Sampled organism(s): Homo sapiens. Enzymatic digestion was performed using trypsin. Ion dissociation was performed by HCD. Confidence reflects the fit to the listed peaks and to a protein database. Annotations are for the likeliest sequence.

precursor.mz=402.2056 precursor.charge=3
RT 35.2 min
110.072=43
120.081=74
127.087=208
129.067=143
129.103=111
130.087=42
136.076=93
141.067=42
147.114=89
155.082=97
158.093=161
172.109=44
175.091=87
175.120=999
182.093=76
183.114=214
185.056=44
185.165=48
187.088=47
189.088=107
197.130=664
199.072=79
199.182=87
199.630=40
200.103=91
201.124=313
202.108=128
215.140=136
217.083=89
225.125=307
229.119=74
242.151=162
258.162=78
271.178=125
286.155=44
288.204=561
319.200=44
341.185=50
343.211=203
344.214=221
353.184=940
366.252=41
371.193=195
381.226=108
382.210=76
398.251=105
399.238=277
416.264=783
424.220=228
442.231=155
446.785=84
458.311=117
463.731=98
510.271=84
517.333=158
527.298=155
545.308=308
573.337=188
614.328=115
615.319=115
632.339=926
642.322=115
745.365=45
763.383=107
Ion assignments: 175.120 y1; 288.204 y2; 416.264 y3; 545.308 y4; 632.339 y5; 763.383 y6; 371.193 b3; 442.231 b4; 158.093 y1-NH3; 271.178 y2-NH3; 398.251 y3-H2O; 399.238 y3-NH3; 527.298 y4-H2O; 614.328 y5-H2O; 615.319 y5-NH3; 745.365 y6-H2O; 225.125 b2-H2O; 353.184 b3-H2O; 424.220 b4-H2O; 215.140 a2; 172.109 int QA-CO; 189.088 int SE-CO; 199.072 int SE-H2O; 200.103 int QA; 217.083 int SE; 242.151 int LQ
Top candidate: ELQAMSEQLR (almost certain)
Calculated mass: 1203.5918 Da
Share of listed intensity explained: 62%
Organism: Homo sapiens
Order not fixed by the main ion series: E1-Q3